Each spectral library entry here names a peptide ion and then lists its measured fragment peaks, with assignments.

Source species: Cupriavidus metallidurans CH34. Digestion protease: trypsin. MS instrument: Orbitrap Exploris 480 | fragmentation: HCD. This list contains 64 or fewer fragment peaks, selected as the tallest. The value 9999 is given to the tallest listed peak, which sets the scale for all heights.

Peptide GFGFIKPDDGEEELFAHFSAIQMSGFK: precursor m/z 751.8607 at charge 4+
(212.1038, 4248)
(213.0862, 2121)
(214.1179, 1567)
(228.1333, 5024)
(233.1639, 1606)
(242.1861, 4091)
(243.1080, 3755)
(260.1969, 2346)
(262.1193, 4414) <b3>
(276.0632, 1681)
(282.1804, 2627)
(294.1819, 2536) <y2>
(328.1136, 2169) <int. PDD>
(351.1997, 2268) <y3>
(356.1884, 2250)
(381.1913, 2397) <a4>
(409.1832, 2834) <b4>
(438.2353, 5141) <y4>
(445.2762, 6113)
(480.2495, 1808)
(493.2740, 1622)
(498.2551, 6064)
(516.3149, 7577)
(569.2870, 5195)
(611.3409, 2793)
(626.8078, 2702) <y11++>
(629.3979, 2236)
(680.3152, 1745) <y6-NH3>
(687.3782, 2033)
(688.3795, 2372)
(697.3327, 4567) <y6>
(724.4191, 1892)
(727.3610, 2187) <y13-NH3++>
(743.4368, 3210)
(772.2697, 1588)
(787.4453, 2467)
(792.3967, 1570) <y14++>
(810.4129, 1609) <y7>
(828.3909, 2866) <y22+++>
(844.4871, 3235)
(845.4826, 4094)
(857.4149, 1723)
(881.4636, 1977) <y8>
(885.3769, 1705)
(921.9592, 2040)
(938.4713, 1730)
(945.5355, 2381)
(959.4519, 1620) <b9-H2O>
(968.4822, 7787) <y9>
(1015.4976, 1639)
(1034.4771, 1953) <b10>
(1072.5029, 1592)
(1115.5575, 9999) <y10>
(1116.5452, 4587)
(1169.5409, 2171) <y21-NH3++>
(1170.0085, 1647)
(1178.0221, 5385) <y21++>
(1188.6001, 1814)
(1252.6100, 4333) <y11>
(1323.6565, 2169) <y12>
(1325.6285, 1985)
(1348.6633, 1737)
(1349.6251, 2568)
(1480.6956, 2086)
Certainty: confident, 99%

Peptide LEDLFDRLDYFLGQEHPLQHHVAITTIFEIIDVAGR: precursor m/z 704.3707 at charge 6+
(303.1774, 2355) <y3>
(315.6824, 382) <y6++>
(328.1881, 360) <int. IDV>
(358.1605, 926) <b3>
(402.2458, 5322) <y4>
(500.2468, 417) <y5-NH3>
(517.2726, 9999) <y5>
(613.3300, 366) <y6-NH3>
(630.3569, 7255) <y6>
(712.3818, 388)
(730.3735, 379)
(743.4413, 2551) <y7>
(788.3870, 399)
(821.4077, 595)
(844.7612, 734)
(854.4517, 487)
(859.4368, 714)
(861.4225, 456)
(862.4338, 514)
(864.4174, 386)
(868.7595, 1091) <b21+++>
(872.4814, 1362) <y8>
(873.4724, 659)
(875.4219, 511)
(882.4619, 638)
(882.7802, 510)
(892.4522, 461)
(892.7745, 478)
(896.4861, 400)
(901.7827, 963) <b22+++>
(902.1183, 1908) <b22+++ iso1>
(910.1357, 368)
(925.4603, 2313) <b23+++>
(937.8041, 435)
(938.1458, 818)
(944.1504, 489)
(944.4725, 412)
(953.8203, 499)
(963.1586, 1366) <b24+++>
(964.4783, 520)
(983.5039, 465)
(990.8438, 1093)
(991.8093, 1029)
(996.4775, 676) <b16++>
(996.9922, 470)
(997.4878, 856)
(1003.5347, 405)
(1009.8462, 584)
(1018.5160, 2425)
(1024.5227, 1426)
(1030.5236, 454) <b26+++>
(1062.2146, 443)
(1062.5620, 764)
(1062.8812, 438)
(1113.5381, 430)
(1117.5558, 710) <b9>
(1118.5448, 478)
(1165.5813, 365) <b19++>
(1234.1051, 1164) <b20++>
(1276.6277, 414)
(1280.6119, 473) <b10>
(1303.6320, 371)
(1854.8970, 408) <b15>
(1855.8760, 418)
Certainty: confident, 99%

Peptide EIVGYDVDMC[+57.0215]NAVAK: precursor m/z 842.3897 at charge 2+
(155.0813, 342)
(157.0968, 530) <int. VG>
(173.0920, 321)
(175.1206, 624)
(185.1644, 292)
(186.0873, 281) <int. NA>
(187.1080, 355)
(193.0970, 1059) <int. GY-CO>
(197.1284, 1268)
(200.1030, 442)
(215.1388, 9999) <a2>
(218.1497, 1448) <y2>
(221.0918, 633) <int. GY>
(225.1233, 1030) <b2-H2O>
(243.1336, 5156) <b2>
(275.0799, 308) <int. C[+57.0215]N>
(279.0970, 580) <int. YD>
(287.1349, 294)
(296.1964, 451)
(301.1500, 355)
(317.2179, 705) <y3>
(320.1595, 293) <int. VGY>
(324.1917, 1378) <b3-H2O>
(330.1293, 329) <int. DVD>
(333.1809, 302)
(336.1187, 1366) <int. GYD>
(342.2023, 392) <b3>
(346.1160, 587) <int. C[+57.0215]NA>
(350.1326, 268)
(361.1753, 361)
(381.2129, 809) <b4-H2O>
(388.2558, 704) <y4>
(399.2264, 397) <b4>
(435.1867, 1503) <int. VGYD>
(445.1862, 295) <int. C[+57.0215]NAV>
(477.1589, 421) <int. MC[+57.0215]NA>
(502.2993, 779) <y5>
(550.2119, 277)
(592.1841, 1071)
(627.3822, 2104)
(649.2800, 272)
(662.3286, 1265) <y6>
(663.3456, 292)
(674.2235, 316)
(691.2532, 637)
(783.4727, 1033)
(793.3704, 1761) <y7>
(806.2786, 728)
(854.5102, 1114)
(908.3961, 3359) <y8>
(925.5569, 393)
(982.5667, 1831)
(1007.4628, 1734) <y9>
(1026.3622, 382)
(1083.6145, 1008)
(1122.4910, 2829) <y10>
(1125.4290, 328)
(1198.6431, 2015)
(1285.5560, 847) <y11>
(1326.7006, 269)
(1342.5763, 2881) <y12>
(1383.7222, 551)
(1384.7069, 372)
(1441.6470, 850) <y13>
Certainty: confident, 99%

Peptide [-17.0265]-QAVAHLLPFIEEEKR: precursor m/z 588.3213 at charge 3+
(172.3384, 425)
(173.1277, 2380)
(175.1179, 2937) <y1>
(191.1178, 1017)
(199.1811, 995)
(201.1239, 832)
(207.6285, 516) <y3-H2O++>
(217.0820, 553)
(217.1341, 1907) <int. PF-CO>
(219.1128, 831)
(229.1188, 553)
(233.1024, 552)
(240.1346, 717) <int. EK-H2O>
(245.1300, 954) <int. PF>
(251.1478, 586) <int. HL>
(258.1440, 1087) <int. EK>
(260.1437, 646)
(272.1500, 656) <y4-H2O++>
(282.1462, 702) <b3>
(288.1385, 776)
(299.6043, 462)
(303.2141, 2370) <y2>
(336.6696, 1249) <y5-H2O++>
(344.7137, 571)
(432.2583, 1350) <y3>
(462.2471, 1857) <a5>
(474.7588, 648)
(490.2380, 4260) <b5>
(524.7790, 646)
(537.7264, 624)
(543.2913, 545) <y4-H2O>
(561.2978, 2966) <y4>
(575.3318, 494) <a6>
(603.3245, 6454) <b6>
(672.3394, 1162) <y5-H2O>
(673.3221, 1050) <y5-NH3>
(690.3401, 7172) <y5>
(716.4087, 9999) <b7>
(745.3500, 599)
(803.4159, 3510) <y6>
(932.4572, 608)
(933.5169, 521)
(950.4846, 1922) <y7>
(951.5085, 612)
(960.5281, 2215) <b9>
(964.5205, 814)
(1045.5618, 501)
(1047.5496, 1377) <y8>
(1387.7213, 571)
Certainty: confident, 99%

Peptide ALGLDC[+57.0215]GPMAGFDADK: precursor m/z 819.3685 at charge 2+
(155.0813, 2338)
(157.1328, 8479) <a2>
(159.0767, 3687)
(169.0969, 1945)
(171.1129, 3638)
(173.1282, 1782)
(174.1336, 1538)
(175.1187, 4424)
(181.0967, 2881)
(183.1112, 1779)
(185.1286, 5436) <b2>
(186.0877, 2631)
(187.0714, 1869)
(199.1076, 3625)
(201.1236, 7567)
(211.1434, 1825)
(213.0881, 1477)
(226.1185, 2128)
(242.1493, 9262) <b3>
(242.9396, 1344)
(244.0935, 3028)
(244.1298, 1636) <y2-H2O>
(246.1822, 3315)
(252.1342, 2031)
(256.2382, 1415)
(262.1413, 2844) <y2>
(270.1445, 3004)
(297.1160, 2086)
(301.1144, 1665)
(319.7558, 1393)
(330.1673, 1900)
(358.2107, 2243)
(373.1891, 1999)
(376.7819, 1614)
(437.2123, 7690)
(459.2042, 3307)
(460.2129, 3813)
(573.2902, 1864)
(595.2829, 1618) <y5>
(615.3384, 1612)
(628.3679, 9999)
(652.2932, 4750) <y6>
(723.3312, 3366) <y7>
(801.3904, 1695)
(812.4947, 3505)
(813.3419, 2225)
(928.3820, 2456)
(951.4269, 4508) <y9>
(969.8427, 1885)
(1008.4380, 6836) <y10>
(1069.6000, 1809)
(1121.5043, 2021)
(1123.5894, 2265)
(1137.5364, 2713)
(1138.5238, 8770)
(1140.6096, 2296)
(1168.4592, 2020) <y11>
(1209.5559, 2311)
(1254.6589, 2042)
(1256.6622, 2362)
(1283.5253, 2348) <y12>
Certainty: confident, 99%